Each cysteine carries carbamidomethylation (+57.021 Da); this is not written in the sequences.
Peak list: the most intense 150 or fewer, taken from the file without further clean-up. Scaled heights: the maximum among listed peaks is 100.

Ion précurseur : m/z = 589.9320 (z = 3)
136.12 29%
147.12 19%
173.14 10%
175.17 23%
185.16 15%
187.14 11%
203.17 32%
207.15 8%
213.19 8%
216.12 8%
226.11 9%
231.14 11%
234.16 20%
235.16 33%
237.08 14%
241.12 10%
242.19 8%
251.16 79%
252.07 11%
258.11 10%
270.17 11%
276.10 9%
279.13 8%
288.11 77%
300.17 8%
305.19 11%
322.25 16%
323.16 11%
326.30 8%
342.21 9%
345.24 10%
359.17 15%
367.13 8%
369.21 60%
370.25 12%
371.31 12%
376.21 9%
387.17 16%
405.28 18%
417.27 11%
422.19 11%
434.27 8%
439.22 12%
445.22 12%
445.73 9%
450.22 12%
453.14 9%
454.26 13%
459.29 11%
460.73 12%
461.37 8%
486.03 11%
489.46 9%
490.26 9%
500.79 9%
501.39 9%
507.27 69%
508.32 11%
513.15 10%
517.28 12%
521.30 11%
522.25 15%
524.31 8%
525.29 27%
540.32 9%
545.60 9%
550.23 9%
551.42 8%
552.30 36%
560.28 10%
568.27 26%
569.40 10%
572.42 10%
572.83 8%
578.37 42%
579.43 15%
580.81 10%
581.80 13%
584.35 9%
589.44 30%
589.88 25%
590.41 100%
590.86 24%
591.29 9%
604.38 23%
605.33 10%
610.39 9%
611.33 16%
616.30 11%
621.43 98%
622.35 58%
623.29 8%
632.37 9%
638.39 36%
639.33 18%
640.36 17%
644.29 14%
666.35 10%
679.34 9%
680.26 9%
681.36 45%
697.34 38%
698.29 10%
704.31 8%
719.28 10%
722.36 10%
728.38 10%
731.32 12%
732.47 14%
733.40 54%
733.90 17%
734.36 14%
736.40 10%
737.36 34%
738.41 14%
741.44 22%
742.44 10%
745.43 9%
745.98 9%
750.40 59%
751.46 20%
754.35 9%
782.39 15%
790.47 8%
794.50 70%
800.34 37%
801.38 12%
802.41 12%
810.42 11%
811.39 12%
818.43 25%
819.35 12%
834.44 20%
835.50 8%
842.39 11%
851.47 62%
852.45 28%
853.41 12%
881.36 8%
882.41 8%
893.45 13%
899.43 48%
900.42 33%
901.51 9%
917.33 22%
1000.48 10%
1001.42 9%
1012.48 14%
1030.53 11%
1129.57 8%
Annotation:
| m/z | ion |
|---|---|
| 621.43 | y5 |
| 251.16 | a2 |
| 507.27 | y4 |
| 851.47 | y7 |
| 750.40 | y6 |
| 136.12 | immonium Y |
| 852.45 | y7 iso1 |
| 818.43 | b7 |
| 175.17 | y1 |
| 917.33 | b8 |
| 751.46 | y6 iso1 |
| 322.25 | y2 |
| 644.29 | b5 |
| 819.35 | b7 iso1 |
| 731.32 | b6 |
| 450.22 | y3 |
| 508.32 | y4 iso1 |
| 513.15 | b4 |
| 376.21 | b3 |
| 745.43 | y13^2+ |
| 279.13 | b2 |
Best hit: DYPHMSSVTENGQFR (confident)
Mass error: +3.4 ppm | Bond coverage: 13 of 14 | Taxon: Nitrosopumilus maritimus | Precursor neutral mass: 1766.774 Da | Order taken from the database: D1-Y2

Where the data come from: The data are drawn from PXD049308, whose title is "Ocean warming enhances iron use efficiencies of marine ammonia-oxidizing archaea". Sample source (organism): Nitrosopumilus maritimus SCM1. Proteins were digested with trypsin. Tandem mass spectra were obtained on Orbitrap Fusion. The fragment scans are low resolution (about ±0.5 m/z).